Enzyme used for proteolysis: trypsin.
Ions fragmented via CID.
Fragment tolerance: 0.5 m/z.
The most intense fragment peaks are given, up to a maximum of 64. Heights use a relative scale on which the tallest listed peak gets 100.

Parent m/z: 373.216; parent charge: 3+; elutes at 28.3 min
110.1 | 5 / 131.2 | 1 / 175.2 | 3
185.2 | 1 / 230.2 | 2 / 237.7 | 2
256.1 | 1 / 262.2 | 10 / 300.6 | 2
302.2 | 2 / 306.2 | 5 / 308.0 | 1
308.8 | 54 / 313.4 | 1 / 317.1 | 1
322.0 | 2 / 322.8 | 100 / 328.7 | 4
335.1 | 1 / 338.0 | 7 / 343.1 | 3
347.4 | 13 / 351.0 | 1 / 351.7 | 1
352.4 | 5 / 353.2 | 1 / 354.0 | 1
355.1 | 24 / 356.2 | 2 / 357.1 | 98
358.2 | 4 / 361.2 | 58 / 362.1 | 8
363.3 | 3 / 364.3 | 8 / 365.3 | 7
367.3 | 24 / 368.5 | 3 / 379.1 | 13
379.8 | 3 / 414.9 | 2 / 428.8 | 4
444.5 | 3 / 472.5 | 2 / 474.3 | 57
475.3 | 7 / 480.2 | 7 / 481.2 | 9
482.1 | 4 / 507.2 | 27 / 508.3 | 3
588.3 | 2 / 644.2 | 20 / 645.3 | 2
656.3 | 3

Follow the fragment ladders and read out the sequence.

The neutral mass calculated from the precursor m/z 373.216 and charge 3+ is 1116.626 Da.

y series from the C-terminal end, starting value H2O + H+ (19.018):
y1 175.2: +156.2 = R
y2 262.2: +87.0 = S
y3 361.2: +99.0 = V
y4 474.3: +113.1 = L/I
Subtract the last y ion from the whole peptide (MH+): 643.3 = tentatively G + K(+229.16), after taking off the terminal +229.16, order unknown

We read the b series from the N-terminus, starting from a proton (1.007):
b? 507.2: +506.2 = tentatively N + Y, after taking off the terminal +229.16, order unknown
b? 644.2: +137.0 = H

Result: (506.2 Da)HLVSR, incomplete where a mass is shown. Leu and Ile weigh the same, so both are written L.

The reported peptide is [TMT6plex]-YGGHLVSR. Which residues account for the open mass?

[TMT6plex]-YGG weighs 506.269, for the gap of 506.2.
Total: 1116.624 Da calculated, 1116.626 Da from the precursor.

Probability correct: 0.99
Fragment annotation: H immonium (110.1) | y1 (175.2) | y4^2+ (237.7) | y2 (262.2) | y5^2+ (306.2) | b4^2+ (322.8) | y3 (361.2) | y3 13C (362.1) | parent-H2O^3+ (367.3) | b5^2+ (379.1) | b6^2+ (428.8) | b7^2+ (472.5) | y4 (474.3) | y4 13C (475.3) | b3 (507.2) | b3 13C (508.3) | b4 (644.2) | b4 13C (645.3)